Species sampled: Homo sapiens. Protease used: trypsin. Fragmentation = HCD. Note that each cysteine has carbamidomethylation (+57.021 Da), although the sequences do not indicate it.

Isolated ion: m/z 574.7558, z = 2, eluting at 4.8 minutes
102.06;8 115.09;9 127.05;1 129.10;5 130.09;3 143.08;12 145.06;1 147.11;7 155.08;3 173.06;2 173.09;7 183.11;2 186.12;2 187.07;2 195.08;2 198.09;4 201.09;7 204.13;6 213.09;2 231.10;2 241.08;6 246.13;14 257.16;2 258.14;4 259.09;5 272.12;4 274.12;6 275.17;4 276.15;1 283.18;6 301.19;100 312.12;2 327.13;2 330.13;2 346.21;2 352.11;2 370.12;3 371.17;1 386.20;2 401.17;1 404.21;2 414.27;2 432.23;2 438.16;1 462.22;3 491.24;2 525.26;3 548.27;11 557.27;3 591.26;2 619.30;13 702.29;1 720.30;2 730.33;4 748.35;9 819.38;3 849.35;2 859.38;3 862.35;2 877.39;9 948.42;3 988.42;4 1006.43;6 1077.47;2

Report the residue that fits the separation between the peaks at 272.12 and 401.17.
Peak-to-peak difference 129.05; matches glutamate (E), residue mass 129.04.

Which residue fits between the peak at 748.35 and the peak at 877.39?
Gap 129.04: glutamate (E), residue mass 129.04.

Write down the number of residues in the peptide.
The peptide is 11 residues long.

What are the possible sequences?
AAEEEAGSEQK [0.99]

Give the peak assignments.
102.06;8 [immonium E] 115.09;9 [a2] 127.05;1 [none] 129.10;5 [y1-H2O] 130.09;3 [y1-NH3] 143.08;12 [b2] 145.06;1 [none] 147.11;7 [y1] 155.08;3 [none] 173.06;2 [none] 173.09;7 [none] 183.11;2 [none] 186.12;2 [none] 187.07;2 [none] 195.08;2 [none] 198.09;4 [none] 201.09;7 [none] 204.13;6 [none] 213.09;2 [none] 231.10;2 [none] 241.08;6 [none] 246.13;14 [none] 257.16;2 [y2-H2O] 258.14;4 [y2-NH3] 259.09;5 [none] 272.12;4 [b3] 274.12;6 [none] 275.17;4 [y2] 276.15;1 [none] 283.18;6 [none] 301.19;100 [none] 312.12;2 [internal AEE-H2O] 327.13;2 [none] 330.13;2 [internal AEE] 346.21;2 [none] 352.11;2 [none] 370.12;3 [none] 371.17;1 [none] 386.20;2 [y3-H2O] 401.17;1 [b4] 404.21;2 [y3] 414.27;2 [none] 432.23;2 [none] 438.16;1 [none] 462.22;3 [none] 491.24;2 [y4] 525.26;3 [none] 548.27;11 [y5] 557.27;3 [none] 591.26;2 [none] 619.30;13 [y6] 702.29;1 [none] 720.30;2 [none] 730.33;4 [y7-H2O] 748.35;9 [y7] 819.38;3 [none] 849.35;2 [none] 859.38;3 [y8-H2O] 862.35;2 [none] 877.39;9 [y8] 948.42;3 [none] 988.42;4 [y9-H2O] 1006.43;6 [y9] 1077.47;2 [y10]

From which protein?
Msx2-interacting protein (SPEN, Q96T58), residues 2032 to 2042.

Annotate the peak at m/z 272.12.
Assignment for m/z 272.12: b3, i.e. the first 3 residues (AAE), charge 1+.

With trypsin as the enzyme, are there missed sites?
No, none.